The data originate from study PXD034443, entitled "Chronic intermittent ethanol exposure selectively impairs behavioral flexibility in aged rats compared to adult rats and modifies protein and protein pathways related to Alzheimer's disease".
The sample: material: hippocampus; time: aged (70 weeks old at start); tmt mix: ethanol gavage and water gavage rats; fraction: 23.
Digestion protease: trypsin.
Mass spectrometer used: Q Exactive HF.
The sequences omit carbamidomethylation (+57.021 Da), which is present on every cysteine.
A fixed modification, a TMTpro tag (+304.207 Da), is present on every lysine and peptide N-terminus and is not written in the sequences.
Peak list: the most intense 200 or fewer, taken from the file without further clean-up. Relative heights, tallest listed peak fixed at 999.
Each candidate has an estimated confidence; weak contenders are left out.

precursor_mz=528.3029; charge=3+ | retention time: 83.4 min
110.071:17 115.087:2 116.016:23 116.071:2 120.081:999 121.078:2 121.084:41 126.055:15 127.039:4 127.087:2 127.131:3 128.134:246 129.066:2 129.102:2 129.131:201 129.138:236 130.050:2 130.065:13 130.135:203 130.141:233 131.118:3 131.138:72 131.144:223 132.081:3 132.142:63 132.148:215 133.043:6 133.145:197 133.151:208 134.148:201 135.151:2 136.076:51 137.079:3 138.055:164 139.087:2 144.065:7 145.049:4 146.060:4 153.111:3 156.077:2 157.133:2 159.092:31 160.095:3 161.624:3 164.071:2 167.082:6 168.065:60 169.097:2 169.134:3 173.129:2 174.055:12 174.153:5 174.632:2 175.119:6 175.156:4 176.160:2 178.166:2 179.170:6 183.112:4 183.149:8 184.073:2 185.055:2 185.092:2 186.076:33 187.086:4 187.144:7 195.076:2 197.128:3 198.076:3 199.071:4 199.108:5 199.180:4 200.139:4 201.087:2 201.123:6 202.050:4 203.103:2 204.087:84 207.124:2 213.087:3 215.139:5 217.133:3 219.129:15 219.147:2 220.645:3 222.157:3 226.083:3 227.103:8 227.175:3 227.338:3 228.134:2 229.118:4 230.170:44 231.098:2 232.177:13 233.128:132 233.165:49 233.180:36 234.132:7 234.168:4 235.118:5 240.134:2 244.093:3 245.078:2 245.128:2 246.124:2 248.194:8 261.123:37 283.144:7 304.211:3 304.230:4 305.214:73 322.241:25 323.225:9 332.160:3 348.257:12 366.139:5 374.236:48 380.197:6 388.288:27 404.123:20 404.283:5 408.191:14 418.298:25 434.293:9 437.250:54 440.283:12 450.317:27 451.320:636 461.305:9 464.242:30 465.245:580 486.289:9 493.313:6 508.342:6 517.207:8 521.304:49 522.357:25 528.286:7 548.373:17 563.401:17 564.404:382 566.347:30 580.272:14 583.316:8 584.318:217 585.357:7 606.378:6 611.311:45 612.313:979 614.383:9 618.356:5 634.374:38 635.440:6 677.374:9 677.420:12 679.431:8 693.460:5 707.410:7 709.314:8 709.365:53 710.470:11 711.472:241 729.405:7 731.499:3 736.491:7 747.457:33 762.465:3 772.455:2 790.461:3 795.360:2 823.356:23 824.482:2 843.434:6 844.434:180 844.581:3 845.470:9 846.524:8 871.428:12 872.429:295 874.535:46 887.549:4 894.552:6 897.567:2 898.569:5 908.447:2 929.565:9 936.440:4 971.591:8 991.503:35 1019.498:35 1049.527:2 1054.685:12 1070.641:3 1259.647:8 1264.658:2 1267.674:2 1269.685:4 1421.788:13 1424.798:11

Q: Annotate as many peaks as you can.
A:
y1 +K: 451.320
y2 +L: 564.404
y3 +F: 711.472
y4 +Y: 874.535
y5 +P: 971.591
b1 +C: 465.245
b2 +F: 612.313
b3 +P: 709.365
b4 +Y: 872.429
b5 +F: 1019.498
y1-NH3: 434.293
y3-H2O: 693.460
a1: 437.250
a2: 584.318
a4: 844.434
a5: 991.503
internal FP-CO: 217.133
internal PY-CO: 233.128
internal FP: 245.128
internal PY: 261.123
internal FPY: 408.191
Imm-F: 120.081
Imm-C(cam): 133.043
Imm-Y: 136.076
intact tag: 305.214
reporter ion: 127.131
reporter ion: 128.134
reporter ion: 129.131
reporter ion: 129.138
reporter ion: 130.135
reporter ion: 130.141
reporter ion: 131.138
reporter ion: 131.144
reporter ion: 132.142
reporter ion: 132.148
reporter ion: 133.145
reporter ion: 133.151
reporter ion: 134.148
reporter ion: 135.151
Imm-F+i: 121.084
Imm-Y+i: 137.079
internal PY-CO+i: 234.132

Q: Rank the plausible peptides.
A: CFPYFLK (prob. 99%)

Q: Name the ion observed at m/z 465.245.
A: m/z 465.245 is assigned as b1, that is, the first residue (C), charge 1+.

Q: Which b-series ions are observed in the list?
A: b1, b2, b3, b4 and b5.

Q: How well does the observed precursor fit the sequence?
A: m/z calculated: 528.3031. Resulting error: -0.4 ppm.

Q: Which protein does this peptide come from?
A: Thiol methyltransferase 1A (Tmt1a, Q3KRE2), residues 35 to 41 (other genes whose proteins hold it: 1).